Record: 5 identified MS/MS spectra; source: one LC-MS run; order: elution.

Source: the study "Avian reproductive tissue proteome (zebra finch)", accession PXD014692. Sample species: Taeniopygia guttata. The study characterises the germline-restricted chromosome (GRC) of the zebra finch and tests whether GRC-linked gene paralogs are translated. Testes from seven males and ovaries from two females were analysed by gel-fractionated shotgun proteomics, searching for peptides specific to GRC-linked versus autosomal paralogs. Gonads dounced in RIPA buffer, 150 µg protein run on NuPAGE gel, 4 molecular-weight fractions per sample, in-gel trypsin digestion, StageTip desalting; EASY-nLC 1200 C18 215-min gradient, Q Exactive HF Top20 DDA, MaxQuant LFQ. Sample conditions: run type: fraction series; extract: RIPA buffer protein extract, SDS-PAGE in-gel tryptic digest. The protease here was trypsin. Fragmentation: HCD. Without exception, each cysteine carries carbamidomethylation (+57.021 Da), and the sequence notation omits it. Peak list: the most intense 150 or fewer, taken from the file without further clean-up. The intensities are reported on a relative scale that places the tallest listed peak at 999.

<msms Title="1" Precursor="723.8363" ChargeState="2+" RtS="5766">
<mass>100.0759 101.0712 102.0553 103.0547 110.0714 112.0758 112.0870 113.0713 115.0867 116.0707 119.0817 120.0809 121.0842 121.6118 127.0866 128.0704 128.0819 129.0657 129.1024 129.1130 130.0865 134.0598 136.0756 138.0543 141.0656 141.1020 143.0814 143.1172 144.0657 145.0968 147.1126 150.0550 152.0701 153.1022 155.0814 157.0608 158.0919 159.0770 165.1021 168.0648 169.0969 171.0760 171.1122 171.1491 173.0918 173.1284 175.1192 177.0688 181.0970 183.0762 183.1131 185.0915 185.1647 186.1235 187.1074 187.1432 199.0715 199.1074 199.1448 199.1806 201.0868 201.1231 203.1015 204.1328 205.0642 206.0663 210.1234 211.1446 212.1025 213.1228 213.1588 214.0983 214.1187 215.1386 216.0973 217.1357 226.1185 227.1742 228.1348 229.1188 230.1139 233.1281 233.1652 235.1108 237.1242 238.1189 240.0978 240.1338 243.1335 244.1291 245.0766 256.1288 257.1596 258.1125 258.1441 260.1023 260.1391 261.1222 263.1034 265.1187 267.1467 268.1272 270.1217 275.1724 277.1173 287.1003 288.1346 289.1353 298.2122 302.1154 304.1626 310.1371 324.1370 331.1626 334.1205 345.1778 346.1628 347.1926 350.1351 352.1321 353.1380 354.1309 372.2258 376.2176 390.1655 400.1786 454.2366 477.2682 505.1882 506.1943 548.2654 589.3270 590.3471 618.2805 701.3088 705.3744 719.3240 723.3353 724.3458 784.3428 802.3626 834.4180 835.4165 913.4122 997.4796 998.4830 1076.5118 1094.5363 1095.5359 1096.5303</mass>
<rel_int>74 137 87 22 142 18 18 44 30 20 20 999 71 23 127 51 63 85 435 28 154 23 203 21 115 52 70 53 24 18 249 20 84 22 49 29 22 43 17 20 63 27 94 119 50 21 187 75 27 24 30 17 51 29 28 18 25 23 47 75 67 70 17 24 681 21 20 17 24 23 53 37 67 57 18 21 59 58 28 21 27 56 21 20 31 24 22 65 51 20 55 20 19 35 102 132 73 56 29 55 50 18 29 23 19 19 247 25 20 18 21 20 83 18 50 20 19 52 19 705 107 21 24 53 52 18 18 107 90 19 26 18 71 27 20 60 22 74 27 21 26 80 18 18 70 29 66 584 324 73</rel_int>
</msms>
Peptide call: M[+15.9949]GFPYEDLTTQK as its M+1 isotope
Assignment confidence: 99%
Mods: oxidation on M1
Calculated mass: 1444.6544 Da
Peak identities: {"147.1126": "y1", "275.1724": "y2", "376.2176": "y3", "477.2682": "y4", "590.3471": "y5", "705.3744": "y6", "834.4180": "y7", "997.4796": "y8", "1094.5363": "y9", "205.0642": "b2", "352.1321": "b3", "129.1024": "y1-H2O", "130.0865": "y1-NH3", "257.1596": "y2-H2O", "258.1441": "y2-NH3", "1076.5118": "y9-H2O", "141.0656": "b2-CH4SO", "288.1346": "b3-CH4SO", "334.1205": "b3-H2O", "177.0688": "a2", "324.1370": "a3", "723.3353": "prec++", "185.0915": "internal-TT-H2O", "187.1432": "internal-LT-CO", "201.1231": "internal-DL-CO", "203.1015": "internal-TT", "212.1025": "internal-TQ-H2O", "215.1386": "internal-LT", "229.1188": "internal-DL", "230.1139": "internal-TQ", "233.1281": "internal-PY-CO", "245.0766": "internal-ED", "261.1222": "internal-PY", "331.1626": "internal-TTQ", "390.1655": "internal-PYE", "618.2805": "internal-PYEDL", "719.3240": "internal-PYEDLT", "101.0712": "immonium Q", "102.0553": "immonium E", "120.0809": "immonium F", "136.0756": "immonium Y", "121.0842": "immonium F M+1", "206.0663": "b2 M+1", "289.1353": "b3-CH4SO M+1", "353.1380": "b3 M+1", "835.4165": "y7 M+1", "998.4830": "y8 M+1", "1095.5359": "y9 M+1", "1096.5303": "y9 M+2"}

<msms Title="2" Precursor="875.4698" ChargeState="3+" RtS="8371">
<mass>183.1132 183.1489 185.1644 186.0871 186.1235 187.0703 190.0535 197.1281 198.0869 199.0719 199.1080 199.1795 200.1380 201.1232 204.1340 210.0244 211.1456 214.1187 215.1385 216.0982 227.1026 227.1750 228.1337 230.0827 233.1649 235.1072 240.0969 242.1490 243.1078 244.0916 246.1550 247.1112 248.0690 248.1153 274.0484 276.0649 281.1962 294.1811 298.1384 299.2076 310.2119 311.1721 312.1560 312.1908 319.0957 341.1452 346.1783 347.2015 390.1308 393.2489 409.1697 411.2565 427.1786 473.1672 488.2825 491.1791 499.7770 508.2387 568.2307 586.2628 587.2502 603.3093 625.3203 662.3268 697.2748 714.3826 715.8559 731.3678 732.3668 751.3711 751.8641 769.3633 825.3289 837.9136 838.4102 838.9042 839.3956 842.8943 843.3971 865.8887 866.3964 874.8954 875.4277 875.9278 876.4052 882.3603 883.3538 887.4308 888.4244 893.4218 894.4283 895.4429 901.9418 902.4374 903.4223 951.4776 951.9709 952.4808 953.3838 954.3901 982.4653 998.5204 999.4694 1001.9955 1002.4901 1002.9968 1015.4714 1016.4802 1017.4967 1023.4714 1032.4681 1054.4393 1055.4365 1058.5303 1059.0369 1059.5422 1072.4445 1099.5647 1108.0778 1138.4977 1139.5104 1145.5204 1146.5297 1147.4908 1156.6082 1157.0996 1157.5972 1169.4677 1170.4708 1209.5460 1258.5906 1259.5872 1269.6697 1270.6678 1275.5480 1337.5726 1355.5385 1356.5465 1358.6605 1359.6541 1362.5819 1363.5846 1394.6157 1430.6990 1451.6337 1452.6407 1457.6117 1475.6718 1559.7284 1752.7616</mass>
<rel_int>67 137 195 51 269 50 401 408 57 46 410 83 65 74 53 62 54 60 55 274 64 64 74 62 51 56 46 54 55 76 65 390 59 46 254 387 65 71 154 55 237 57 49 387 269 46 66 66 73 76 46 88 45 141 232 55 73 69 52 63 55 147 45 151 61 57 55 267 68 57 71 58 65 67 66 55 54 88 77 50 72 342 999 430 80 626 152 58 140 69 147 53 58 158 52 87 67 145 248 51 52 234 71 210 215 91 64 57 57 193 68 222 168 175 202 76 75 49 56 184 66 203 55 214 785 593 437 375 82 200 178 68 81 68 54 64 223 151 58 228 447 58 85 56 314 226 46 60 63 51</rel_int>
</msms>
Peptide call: TPIPVLTVQTAPYEDQRPTGGGGLR as its M+1 isotope
Assignment confidence: 90%
Mods: none
Calculated mass: 2622.3766 Da
Peak identities: {"714.3826": "y8", "499.7770": "y10++", "751.8641": "y14++", "837.9136": "y16++", "901.9418": "y17++", "951.4776": "y18++", "1001.9955": "y19++", "1058.5303": "y20++", "1108.0778": "y21++", "1156.6082": "y22++", "199.1080": "b2", "312.1908": "b3", "893.4218": "y17-NH3++", "1099.5647": "y21-NH3++", "294.1811": "b3-H2O", "838.4102": "y16++ M+1", "838.9042": "y16++ M+2", "902.4374": "y17++ M+1", "951.9709": "y18++ M+1", "952.4808": "y18++ M+2", "1002.4901": "y19++ M+1", "1002.9968": "y19++ M+2", "1059.0369": "y20++ M+1", "1059.5422": "y20++ M+2", "1157.0996": "y22++ M+1", "1157.5972": "y22++ M+2"}

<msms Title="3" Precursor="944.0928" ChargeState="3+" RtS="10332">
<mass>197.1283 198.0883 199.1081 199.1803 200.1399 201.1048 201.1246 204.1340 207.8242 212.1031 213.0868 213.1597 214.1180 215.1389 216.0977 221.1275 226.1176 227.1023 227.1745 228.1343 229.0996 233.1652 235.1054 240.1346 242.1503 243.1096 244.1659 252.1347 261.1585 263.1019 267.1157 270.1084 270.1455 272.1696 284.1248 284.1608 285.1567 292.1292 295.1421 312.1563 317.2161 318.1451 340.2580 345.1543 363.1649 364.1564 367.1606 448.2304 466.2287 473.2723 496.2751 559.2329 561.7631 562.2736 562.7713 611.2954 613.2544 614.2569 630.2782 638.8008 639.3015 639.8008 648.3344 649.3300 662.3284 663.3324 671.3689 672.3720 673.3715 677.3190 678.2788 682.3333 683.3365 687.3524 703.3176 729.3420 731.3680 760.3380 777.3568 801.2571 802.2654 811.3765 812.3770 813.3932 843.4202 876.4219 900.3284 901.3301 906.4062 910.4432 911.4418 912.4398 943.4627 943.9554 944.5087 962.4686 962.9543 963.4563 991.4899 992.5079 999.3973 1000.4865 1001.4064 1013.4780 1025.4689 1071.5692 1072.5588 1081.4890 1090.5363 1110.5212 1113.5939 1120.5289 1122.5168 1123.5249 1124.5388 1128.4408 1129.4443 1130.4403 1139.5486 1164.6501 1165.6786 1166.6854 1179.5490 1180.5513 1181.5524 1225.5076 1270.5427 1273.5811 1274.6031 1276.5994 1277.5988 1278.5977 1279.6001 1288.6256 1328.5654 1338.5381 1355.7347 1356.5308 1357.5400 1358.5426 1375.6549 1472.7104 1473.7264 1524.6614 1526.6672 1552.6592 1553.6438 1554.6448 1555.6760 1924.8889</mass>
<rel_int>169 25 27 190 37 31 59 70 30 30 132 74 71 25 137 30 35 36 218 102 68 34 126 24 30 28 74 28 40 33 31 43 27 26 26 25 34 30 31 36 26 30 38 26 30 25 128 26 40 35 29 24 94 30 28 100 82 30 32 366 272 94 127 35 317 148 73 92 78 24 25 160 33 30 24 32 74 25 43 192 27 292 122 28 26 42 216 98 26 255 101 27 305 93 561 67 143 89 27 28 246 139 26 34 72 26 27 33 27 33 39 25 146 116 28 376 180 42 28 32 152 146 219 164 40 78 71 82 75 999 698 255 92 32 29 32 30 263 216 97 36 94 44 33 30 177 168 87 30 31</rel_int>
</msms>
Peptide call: DCDCLHVVEPMPVPGPDVEAYCLR as its M+2 isotope
Assignment confidence: 99%
Mods: only the fixed ones
Calculated mass: 2827.2438 Da
Peak identities: {"448.2304": "y3", "611.2954": "y4", "682.3333": "y5", "811.3765": "y6", "910.4432": "y7", "1025.4689": "y8", "1122.5168": "y9", "561.7631": "y9++", "1179.5490": "y10", "1276.5994": "y11", "638.8008": "y11++", "1375.6549": "y12", "1472.7104": "y13", "1139.5486": "y20++", "813.3932": "y21+++", "801.2571": "b6", "900.3284": "b7", "999.3973": "b8", "1128.4408": "b9", "1225.5076": "b10", "613.2544": "b10++", "1356.5308": "b11", "1552.6592": "b13", "630.2782": "y11-NH3++", "906.4062": "y16-H2O++", "1338.5381": "b11-H2O", "1524.6614": "a13", "197.1283": "internal-PV", "199.1081": "internal-EP-CO", "201.1048": "internal-PM-CO", "213.0868": "internal-PD", "227.1023": "internal-EP", "229.0996": "internal-PM", "235.1054": "internal-AY", "252.1347": "internal-PGP", "270.1084": "internal-GPD", "312.1563": "internal-PDV", "367.1606": "internal-PGPD", "466.2287": "internal-PGPDV", "639.3015": "y11++ M+1", "639.8008": "y11++ M+2", "683.3365": "y5 M+1", "802.2654": "b6 M+1", "812.3770": "y6 M+1", "901.3301": "b7 M+1", "911.4418": "y7 M+1", "912.4398": "y7 M+2", "1123.5249": "y9 M+1", "1129.4443": "b9 M+1", "1130.4403": "b9 M+2", "1180.5513": "y10 M+1", "1181.5524": "y10 M+2", "1277.5988": "y11 M+1", "1278.5977": "y11 M+2", "1279.6001": "y11 M+3", "1357.5400": "b11 M+1", "1358.5426": "b11 M+2", "1473.7264": "y13 M+1"}

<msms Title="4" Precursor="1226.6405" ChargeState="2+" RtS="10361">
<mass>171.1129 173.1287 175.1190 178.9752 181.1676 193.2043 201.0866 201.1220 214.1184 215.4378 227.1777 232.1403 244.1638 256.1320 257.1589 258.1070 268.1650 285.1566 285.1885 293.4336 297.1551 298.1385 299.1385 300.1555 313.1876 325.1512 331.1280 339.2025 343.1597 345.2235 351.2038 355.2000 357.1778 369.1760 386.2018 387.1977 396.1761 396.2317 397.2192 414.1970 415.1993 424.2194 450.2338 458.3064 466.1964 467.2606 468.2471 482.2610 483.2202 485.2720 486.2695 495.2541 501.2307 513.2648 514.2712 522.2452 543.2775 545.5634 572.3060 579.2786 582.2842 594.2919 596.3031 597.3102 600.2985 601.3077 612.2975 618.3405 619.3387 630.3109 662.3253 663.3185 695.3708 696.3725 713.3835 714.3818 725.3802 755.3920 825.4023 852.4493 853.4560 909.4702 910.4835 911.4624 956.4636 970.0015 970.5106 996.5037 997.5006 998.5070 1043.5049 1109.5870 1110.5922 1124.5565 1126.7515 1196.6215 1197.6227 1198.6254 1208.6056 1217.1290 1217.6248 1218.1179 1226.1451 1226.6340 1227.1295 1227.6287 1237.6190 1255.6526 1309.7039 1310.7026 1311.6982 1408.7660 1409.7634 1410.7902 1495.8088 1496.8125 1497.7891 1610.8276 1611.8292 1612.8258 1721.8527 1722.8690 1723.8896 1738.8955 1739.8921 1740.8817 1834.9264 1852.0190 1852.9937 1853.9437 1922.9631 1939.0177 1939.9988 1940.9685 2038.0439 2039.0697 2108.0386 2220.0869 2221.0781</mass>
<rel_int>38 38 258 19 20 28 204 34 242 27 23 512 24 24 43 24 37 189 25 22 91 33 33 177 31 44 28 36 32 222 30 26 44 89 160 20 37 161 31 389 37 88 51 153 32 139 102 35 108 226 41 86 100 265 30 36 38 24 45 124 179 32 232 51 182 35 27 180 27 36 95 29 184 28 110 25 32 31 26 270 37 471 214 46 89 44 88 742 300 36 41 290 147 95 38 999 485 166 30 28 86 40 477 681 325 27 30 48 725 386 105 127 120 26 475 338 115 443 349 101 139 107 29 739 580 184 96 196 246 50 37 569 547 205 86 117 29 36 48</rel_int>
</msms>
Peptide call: GGVAQ[+0.9840]VSIQDSVISLSGPHCIIGR as its M+1 isotope
Assignment confidence: 90%
Mods: deamidation on Q5
Calculated mass: 2450.2588 Da
Peak identities: {"175.1190": "y1", "232.1403": "y2", "345.2235": "y3", "458.3064": "y4", "618.3405": "y5", "755.3920": "y6", "852.4493": "y7", "909.4702": "y8", "996.5037": "y9", "1109.5870": "y10", "1196.6215": "y11", "1309.7039": "y12", "1408.7660": "y13", "1495.8088": "y14", "1610.8276": "y15", "1738.8955": "y16", "1939.0177": "y18", "970.0015": "y18++", "214.1184": "b3", "285.1566": "b4", "414.1970": "b5", "513.2648": "b6", "600.2985": "b7", "713.3835": "b8", "956.4636": "b10", "1043.5049": "b11", "1255.6526": "b13", "1721.8527": "y16-NH3", "1834.9264": "y17-NH3", "495.2541": "b6-H2O", "582.2842": "b7-H2O", "695.3708": "b8-H2O", "1124.5565": "b12-H2O", "257.1589": "a4", "386.2018": "a5", "485.2720": "a6", "572.3060": "a7", "1217.1290": "prec-H2O++", "1217.6248": "prec-NH3++", "171.1129": "internal-VA", "173.1287": "internal-SI-CO", "201.0866": "internal-AQ[+0.9840]", "201.1220": "internal-SI", "300.1555": "internal-VAQ[+0.9840]", "355.2000": "internal-LSGP", "357.1778": "internal-IQD", "415.1993": "b5 M+1", "514.2712": "b6 M+1", "619.3387": "y5 M+1", "696.3725": "b8-H2O M+1", "714.3818": "b8 M+1", "853.4560": "y7 M+1", "970.5106": "y18++ M+1", "997.5006": "y9 M+1", "998.5070": "y9 M+2", "1110.5922": "y10 M+1", "1197.6227": "y11 M+1", "1198.6254": "y11 M+2", "1218.1179": "prec-NH3++ M+1", "1310.7026": "y12 M+1", "1311.6982": "y12 M+2", "1409.7634": "y13 M+1", "1496.8125": "y14 M+1", "1611.8292": "y15 M+1", "1612.8258": "y15 M+2", "1722.8690": "y16-NH3 M+1", "1739.8921": "y16 M+1", "1740.8817": "y16 M+2"}

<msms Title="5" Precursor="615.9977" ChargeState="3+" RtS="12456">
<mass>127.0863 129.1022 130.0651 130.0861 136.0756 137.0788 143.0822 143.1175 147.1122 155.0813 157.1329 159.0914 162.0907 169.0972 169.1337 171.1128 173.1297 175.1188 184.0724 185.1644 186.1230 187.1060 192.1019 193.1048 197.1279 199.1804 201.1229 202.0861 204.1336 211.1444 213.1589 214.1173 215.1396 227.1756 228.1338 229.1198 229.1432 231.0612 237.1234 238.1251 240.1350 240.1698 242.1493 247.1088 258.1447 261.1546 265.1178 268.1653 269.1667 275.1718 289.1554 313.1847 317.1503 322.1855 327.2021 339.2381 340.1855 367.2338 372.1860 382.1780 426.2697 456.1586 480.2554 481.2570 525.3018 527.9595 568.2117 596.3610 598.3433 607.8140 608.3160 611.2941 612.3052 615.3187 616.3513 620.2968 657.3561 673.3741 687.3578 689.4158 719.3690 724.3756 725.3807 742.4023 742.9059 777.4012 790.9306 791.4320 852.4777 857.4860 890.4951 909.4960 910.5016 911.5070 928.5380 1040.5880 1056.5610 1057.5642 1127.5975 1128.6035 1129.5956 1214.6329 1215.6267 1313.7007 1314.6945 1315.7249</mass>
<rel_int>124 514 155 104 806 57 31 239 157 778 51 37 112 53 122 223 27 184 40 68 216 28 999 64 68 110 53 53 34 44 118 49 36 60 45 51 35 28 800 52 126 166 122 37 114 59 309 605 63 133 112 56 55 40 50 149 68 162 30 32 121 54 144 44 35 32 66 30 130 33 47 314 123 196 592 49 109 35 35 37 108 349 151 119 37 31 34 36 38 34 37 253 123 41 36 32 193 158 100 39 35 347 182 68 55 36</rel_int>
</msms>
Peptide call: YTPGIVSAFGKIMSAFR as its M+1 isotope
Assignment confidence: 99%
Mods: none
Calculated mass: 1843.9655 Da
Peak identities: {"175.1188": "y1", "322.1855": "y2", "480.2554": "y4", "611.2941": "y5", "724.3756": "y6", "852.4777": "y7", "909.4960": "y8", "1056.5610": "y9", "1127.5975": "y10", "1214.6329": "y11", "607.8140": "y11++", "1313.7007": "y12", "657.3561": "y12++", "742.4023": "y14++", "790.9306": "y15++", "265.1178": "b2", "247.1088": "b2-H2O", "237.1234": "a2", "240.1350": "internal-VSA-H2O", "258.1447": "internal-VSA", "268.1653": "internal-PGI", "367.2338": "internal-PGIV", "525.3018": "internal-PGIVSA", "136.0756": "immonium Y", "137.0788": "immonium Y M+1", "238.1251": "a2 M+1", "269.1667": "internal-PGI M+1", "481.2570": "y4 M+1", "608.3160": "y11++ M+1", "725.3807": "y6 M+1", "742.9059": "y14++ M+1", "791.4320": "y15++ M+1", "910.5016": "y8 M+1", "911.5070": "y8 M+2", "1057.5642": "y9 M+1", "1128.6035": "y10 M+1", "1215.6267": "y11 M+1", "1314.6945": "y12 M+1"}